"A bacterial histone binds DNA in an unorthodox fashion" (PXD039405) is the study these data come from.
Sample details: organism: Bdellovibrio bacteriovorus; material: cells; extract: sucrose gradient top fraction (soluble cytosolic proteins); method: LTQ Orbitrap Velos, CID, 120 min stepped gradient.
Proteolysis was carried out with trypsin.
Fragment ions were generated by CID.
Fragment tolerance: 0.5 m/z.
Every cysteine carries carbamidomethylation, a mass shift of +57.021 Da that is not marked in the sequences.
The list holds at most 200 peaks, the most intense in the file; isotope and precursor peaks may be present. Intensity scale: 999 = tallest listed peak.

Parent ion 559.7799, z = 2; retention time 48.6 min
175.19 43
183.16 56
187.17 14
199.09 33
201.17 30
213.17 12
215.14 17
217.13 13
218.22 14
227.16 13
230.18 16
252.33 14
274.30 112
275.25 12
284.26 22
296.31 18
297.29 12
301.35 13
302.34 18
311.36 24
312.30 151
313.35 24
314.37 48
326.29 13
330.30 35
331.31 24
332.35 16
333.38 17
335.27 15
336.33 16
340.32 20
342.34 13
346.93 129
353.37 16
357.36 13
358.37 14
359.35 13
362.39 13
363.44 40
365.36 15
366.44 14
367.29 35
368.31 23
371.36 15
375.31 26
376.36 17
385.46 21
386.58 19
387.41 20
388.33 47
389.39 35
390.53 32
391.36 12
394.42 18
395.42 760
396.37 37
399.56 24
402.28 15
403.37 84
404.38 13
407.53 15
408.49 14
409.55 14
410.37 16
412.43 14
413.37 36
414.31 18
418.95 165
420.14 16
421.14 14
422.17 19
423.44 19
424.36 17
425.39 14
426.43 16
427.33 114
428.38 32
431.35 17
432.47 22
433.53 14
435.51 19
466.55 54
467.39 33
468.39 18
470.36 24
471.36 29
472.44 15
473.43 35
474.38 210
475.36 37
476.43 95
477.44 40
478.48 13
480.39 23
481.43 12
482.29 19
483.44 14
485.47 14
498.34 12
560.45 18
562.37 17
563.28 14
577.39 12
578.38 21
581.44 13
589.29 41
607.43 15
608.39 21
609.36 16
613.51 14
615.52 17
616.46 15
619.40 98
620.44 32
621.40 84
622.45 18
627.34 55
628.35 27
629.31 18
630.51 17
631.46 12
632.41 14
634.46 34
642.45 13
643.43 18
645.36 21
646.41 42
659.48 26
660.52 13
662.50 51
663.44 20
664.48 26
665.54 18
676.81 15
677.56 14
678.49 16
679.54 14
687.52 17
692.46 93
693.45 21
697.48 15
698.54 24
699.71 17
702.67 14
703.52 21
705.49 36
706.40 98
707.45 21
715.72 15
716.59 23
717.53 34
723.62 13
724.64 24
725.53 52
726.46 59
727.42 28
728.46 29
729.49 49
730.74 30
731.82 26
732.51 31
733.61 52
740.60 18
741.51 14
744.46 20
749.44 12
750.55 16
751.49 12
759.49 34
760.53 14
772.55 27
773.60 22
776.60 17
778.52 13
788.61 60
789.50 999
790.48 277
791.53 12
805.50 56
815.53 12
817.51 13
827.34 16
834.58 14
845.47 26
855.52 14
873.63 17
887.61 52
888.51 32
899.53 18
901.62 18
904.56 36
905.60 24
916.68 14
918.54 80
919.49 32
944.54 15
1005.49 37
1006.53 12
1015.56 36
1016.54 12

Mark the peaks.
175.19 -> y1 | 274.30 -> y2 | 403.37 -> y3 | 474.38 -> y4 | 621.40 -> y5 | 692.46 -> y6 | 346.93 -> y6²⁺ | 789.50 -> y7 | 395.42 -> y7²⁺ | 918.54 -> y8 | 1005.49 -> y9 | 201.17 -> b2 | 330.30 -> b3 | 427.33 -> b4 | 645.36 -> b6 | 845.47 -> b8 | 183.16 -> b2-H2O | 312.30 -> b3-H2O | 480.39 -> b5-H2O | 627.34 -> b6-H2O | 404.38 -> y3 M+1 | 428.38 -> b4 M+1 | 475.36 -> y4 M+1 | 622.45 -> y5 M+1 | 628.35 -> b6-H2O M+1 | 693.45 -> y6 M+1 | 790.48 -> y7 M+1 | 919.49 -> y8 M+1 | 1006.53 -> y9 M+1

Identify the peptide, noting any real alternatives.
LSEPAM[Oxidation]AEVR
Reliability: 99%

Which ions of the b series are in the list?
b2, b3, b4, b6 and b8.